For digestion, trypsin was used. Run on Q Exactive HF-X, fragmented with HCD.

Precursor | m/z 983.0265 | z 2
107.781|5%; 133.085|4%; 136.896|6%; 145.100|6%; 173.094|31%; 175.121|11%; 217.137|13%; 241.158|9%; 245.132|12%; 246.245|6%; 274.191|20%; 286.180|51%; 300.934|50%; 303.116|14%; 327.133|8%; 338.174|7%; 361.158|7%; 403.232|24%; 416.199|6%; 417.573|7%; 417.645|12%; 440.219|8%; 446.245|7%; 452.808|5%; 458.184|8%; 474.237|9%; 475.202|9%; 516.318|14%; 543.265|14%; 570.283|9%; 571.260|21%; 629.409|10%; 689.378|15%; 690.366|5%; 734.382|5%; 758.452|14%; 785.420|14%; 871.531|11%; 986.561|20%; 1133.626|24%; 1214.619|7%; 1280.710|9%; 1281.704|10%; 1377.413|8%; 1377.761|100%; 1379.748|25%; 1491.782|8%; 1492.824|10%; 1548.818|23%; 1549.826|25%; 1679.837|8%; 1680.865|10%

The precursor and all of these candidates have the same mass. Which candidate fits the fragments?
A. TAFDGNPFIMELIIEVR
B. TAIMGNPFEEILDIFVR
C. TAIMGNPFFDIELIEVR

C, namely TAIMGNPFFDIELIEVR. For the b and y ions, the match counts are 7 for A, 12 for B and 18 for C.

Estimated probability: 99%
Identified fragments: 145.100 (a2) | 173.094 (b2) | 175.121 (y1) | 217.137 (int. IM-CO) | 245.132 (int. IM) | 274.191 (y2) | 286.180 (b3) | 303.116 (int. MGN) | 403.232 (y3) | 416.199 (int. IMGN) | 446.245 (a5) | 474.237 (b5) | 516.318 (y4) | 570.283 (b6-H2O) | 571.260 (b6-NH3) | 629.409 (y5) | 689.378 (y11^2) | 758.452 (y6) | 871.531 (y7) | 986.561 (y8) | 1133.626 (y9) | 1280.710 (y10) | 1281.704 (y10 isotope) | 1377.761 (y11) | 1491.782 (y12) | 1548.818 (y13) | 1549.826 (y13 isotope) | 1679.837 (y14)